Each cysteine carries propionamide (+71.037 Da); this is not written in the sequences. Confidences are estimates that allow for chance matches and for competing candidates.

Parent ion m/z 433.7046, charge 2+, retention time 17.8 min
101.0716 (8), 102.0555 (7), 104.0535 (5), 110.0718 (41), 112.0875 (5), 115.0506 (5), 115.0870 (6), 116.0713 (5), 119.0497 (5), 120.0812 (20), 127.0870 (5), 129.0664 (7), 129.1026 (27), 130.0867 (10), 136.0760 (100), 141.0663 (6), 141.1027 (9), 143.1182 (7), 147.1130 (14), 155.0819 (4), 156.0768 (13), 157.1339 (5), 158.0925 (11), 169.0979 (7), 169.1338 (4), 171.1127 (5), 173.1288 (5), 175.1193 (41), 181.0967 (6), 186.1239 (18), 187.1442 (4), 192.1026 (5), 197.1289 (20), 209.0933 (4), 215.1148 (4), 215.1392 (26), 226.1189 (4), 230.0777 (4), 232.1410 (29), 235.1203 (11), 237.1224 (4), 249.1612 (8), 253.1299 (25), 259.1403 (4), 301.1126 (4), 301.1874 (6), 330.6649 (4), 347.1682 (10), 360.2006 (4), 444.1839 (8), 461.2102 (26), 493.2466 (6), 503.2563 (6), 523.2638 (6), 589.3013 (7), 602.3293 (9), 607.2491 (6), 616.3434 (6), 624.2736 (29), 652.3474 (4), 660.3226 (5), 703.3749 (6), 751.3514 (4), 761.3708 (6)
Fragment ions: 175.12 y1, 232.14 y2, 347.17 y3, 461.21 y4, 624.27 y5, 158.09 y1-NH3, 215.11 y2-NH3, 444.18 y4-NH3, 607.25 y5-NH3, 102.06 a1, 215.14 a2, 230.08 internal-ND, 112.09 R-NH3 immonium, 136.08 Y immonium
Rank 1: ELYNDGR (prob. 99%)
Modified residues: none; Elemental formula: C36H55N11O14; Theoretical neutral mass: 865.3930 Da; Bond coverage: 5 of 6; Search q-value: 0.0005; Measured neutral mass: 865.395 Da; Residues the ladder does not order: E1-L2
Probably mixed in: GGGGAQLTHYGQR/3 at m/z 434.55, with 115.05 b2, 360.20 y3, 523.26 y4, 660.32 y5, 761.37 y6

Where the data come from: The peptides result from digestion with trypsin. Instrument | Q Exactive.